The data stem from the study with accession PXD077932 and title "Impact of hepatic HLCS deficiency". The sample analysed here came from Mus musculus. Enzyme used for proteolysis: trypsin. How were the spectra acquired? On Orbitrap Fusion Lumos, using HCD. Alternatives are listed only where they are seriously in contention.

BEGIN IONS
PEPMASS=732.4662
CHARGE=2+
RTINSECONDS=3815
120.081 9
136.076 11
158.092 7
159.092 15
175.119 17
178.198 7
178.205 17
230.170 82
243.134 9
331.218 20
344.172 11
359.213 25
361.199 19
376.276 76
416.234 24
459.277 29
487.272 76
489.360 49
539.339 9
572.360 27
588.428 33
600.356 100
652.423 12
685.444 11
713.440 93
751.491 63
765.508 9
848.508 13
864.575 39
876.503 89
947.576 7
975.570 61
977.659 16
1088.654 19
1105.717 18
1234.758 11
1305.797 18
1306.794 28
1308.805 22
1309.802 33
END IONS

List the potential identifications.
(tmt)-EGAIIYVIK(tmt) (0.99)

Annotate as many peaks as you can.
| m/z | ion |
|---|---|
| 376.28 | y1 |
| 489.36 | y2 |
| 588.43 | y3 |
| 751.49 | y4 |
| 864.58 | y5 |
| 977.66 | y6 |
| 1105.72 | y8 |
| 359.21 | b1 |
| 416.23 | b2 |
| 487.27 | b3 |
| 600.36 | b4 |
| 713.44 | b5 |
| 876.50 | b6 |
| 975.57 | b7 |
| 1088.65 | b8 |
| 331.22 | a1 |
| 459.28 | a3 |
| 572.36 | a4 |
| 685.44 | a5 |
| 848.51 | a6 |
| 947.58 | a7 |
| 136.08 | Imm-Y |
| 230.17 | tag ion |

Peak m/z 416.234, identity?
The peak at m/z 416.234 comes from b2, that is, the first 2 residues (EG), charge 1+.

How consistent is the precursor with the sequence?
Calc. m/z 732.4655, error +0.9 ppm.